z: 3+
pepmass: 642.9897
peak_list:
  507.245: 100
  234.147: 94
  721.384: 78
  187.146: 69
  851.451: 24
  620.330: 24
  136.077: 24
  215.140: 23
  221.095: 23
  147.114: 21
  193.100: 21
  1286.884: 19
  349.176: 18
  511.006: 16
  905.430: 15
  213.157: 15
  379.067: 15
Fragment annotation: none made
Top candidate: not identified
Precursor neutral mass: 1925.947 Da

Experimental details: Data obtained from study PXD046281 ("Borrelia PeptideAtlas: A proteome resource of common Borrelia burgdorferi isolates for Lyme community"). The origin of the sample is Borreliella burgdorferi. Sample details: strain: B31; time: stationary phase; method: Q Exactive.